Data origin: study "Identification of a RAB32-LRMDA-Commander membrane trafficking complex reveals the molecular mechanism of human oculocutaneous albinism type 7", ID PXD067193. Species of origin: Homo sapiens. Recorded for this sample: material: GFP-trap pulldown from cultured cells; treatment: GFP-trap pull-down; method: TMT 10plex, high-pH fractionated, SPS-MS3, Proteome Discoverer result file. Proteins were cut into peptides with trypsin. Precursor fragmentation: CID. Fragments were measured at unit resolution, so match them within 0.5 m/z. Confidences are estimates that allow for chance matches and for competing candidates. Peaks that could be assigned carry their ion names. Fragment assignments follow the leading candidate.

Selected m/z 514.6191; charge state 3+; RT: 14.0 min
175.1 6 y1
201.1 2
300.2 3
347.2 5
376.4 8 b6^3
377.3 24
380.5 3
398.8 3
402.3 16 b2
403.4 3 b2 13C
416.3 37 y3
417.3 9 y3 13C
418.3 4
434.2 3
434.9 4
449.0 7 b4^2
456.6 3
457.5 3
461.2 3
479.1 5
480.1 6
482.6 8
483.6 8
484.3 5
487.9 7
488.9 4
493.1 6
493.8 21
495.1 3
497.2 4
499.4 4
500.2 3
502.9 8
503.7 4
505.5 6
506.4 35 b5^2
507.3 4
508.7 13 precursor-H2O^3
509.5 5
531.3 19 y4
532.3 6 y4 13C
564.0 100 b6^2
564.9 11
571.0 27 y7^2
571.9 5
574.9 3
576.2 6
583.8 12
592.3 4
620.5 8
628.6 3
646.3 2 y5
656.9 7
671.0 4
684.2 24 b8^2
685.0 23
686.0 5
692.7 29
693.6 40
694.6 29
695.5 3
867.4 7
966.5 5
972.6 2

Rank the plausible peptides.
(+229.16)-GDK(+229.16)HDDLQR
Conf.: 0.99

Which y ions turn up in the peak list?
y1, y3, y4, y5 and y7.

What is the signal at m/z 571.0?
Peak at m/z 571.0, assigned y7^2: the last 7 residues (KHDDLQR), charge 2+.

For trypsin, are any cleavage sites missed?
Cleavage was missed after K3, for a total of 1.

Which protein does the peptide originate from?
Replication termination factor 2 (RTF2, Q9BY42), residues 108 to 116.